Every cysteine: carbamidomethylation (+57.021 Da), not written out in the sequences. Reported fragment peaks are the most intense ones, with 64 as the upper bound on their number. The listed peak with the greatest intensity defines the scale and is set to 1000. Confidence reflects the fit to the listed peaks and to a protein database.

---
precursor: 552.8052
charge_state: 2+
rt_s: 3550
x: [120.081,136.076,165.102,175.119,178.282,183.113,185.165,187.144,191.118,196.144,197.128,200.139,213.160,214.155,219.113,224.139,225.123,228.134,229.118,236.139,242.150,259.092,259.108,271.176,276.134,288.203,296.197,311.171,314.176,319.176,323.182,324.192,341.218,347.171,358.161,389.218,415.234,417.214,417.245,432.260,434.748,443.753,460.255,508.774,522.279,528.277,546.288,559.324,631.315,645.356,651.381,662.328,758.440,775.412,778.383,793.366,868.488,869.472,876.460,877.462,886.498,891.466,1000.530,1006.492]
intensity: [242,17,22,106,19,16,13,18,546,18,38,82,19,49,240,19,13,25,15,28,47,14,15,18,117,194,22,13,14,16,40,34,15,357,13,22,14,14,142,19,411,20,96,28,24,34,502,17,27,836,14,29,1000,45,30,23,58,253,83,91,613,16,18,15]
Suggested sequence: AFQLVEEIR 99%
Mods: none; Precursor error: -1.5 ppm; Backbone bonds with an ion: 7 of 8; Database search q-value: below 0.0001; From protein: Sterol regulatory element-binding protein cleavage-activating protein (SCAP, Q12770); Position in protein: 122-130; Taxon: Homo sapiens; Neutral mass: 1103.596 Da; Order not fixed by the main ion series: A1-F2
Peak identities: 175.12: y1, 288.20: y2, 417.25: y3, 546.29: y4, 645.36: y5, 323.18: y5²⁺, 758.44: y6, 886.50: y7, 443.75: y7²⁺, 219.11: b2, 347.17: b3, 460.26: b4, 559.32: b5, 271.18: y2-NH3, 528.28: y4-H2O, 314.18: y5-H2O²⁺, 868.49: y7-H2O, 869.47: y7-NH3, 434.75: y7-H2O²⁺, 508.77: y8-NH3²⁺, 191.12: a2, 319.18: a3, 432.26: a4, 185.17: int. LV-CO, 213.16: int. LV, 214.16: int. QL-CO, 229.12: int. VE, 242.15: int. QL, 259.09: int. EE, 276.13: int. FQ, 341.22: int. QLV, 358.16: int. VEE, 389.22: int. FQL, 120.08: Imm-F

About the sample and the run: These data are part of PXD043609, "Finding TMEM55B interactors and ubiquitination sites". Biological source: Homo sapiens. The sample: strain: U2OS; material: cells; genotype: overexpression of TMEM55B-GFP; extract: GFP immunoprecipitation, gel bands. Proteolytic enzyme: trypsin. Recorded with HCD fragmentation (instrument: Orbitrap Fusion Lumos).